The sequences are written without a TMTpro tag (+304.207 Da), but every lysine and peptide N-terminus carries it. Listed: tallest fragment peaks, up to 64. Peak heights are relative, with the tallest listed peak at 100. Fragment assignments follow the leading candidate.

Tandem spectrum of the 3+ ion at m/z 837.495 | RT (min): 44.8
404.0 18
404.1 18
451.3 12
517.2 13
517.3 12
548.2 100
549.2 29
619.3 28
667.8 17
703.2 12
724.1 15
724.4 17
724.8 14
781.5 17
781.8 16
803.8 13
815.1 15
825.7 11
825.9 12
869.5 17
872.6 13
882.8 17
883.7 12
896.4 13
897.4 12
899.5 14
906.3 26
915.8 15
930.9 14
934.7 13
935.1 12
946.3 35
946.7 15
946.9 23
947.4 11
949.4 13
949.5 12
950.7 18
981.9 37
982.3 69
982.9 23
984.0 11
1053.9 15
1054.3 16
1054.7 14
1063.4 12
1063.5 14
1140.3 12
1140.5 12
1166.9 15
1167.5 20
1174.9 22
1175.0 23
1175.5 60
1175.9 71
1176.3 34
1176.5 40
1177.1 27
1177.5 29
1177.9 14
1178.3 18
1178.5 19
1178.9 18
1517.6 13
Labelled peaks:
451.3	y1
548.2	y2
619.3	y3
949.4	y6
1063.5	y7
1053.9	y14 2+
404.1	b1
517.2	b2
667.8	b7 2+
724.4	b8 2+
781.5	b9 2+
946.3	b12 2+
982.3	b13 2+
703.2	y14 3+ or b4
549.2	y2 isotope
Putative IDs:
#1 VLGEAQKLNDSQAPK (confidence 0.99)
Elemental formula: C92[13C]21H191N23[15N]6O33; Monoisotopic mass: 2509.4686 Da; From protein: Immunoglobulin G-binding protein A (spa, P38507); Location: 78-92; Protein's organism: Staphylococcus aureus; Termini: one end was not made by the enzyme

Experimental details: Biological source: Homo sapiens. Proteins were subjected to digestion with trypsin. Mass spectrometer Orbitrap Fusion Lumos, fragmentation CID. Fragment m/z values are accurate only to about 0.5.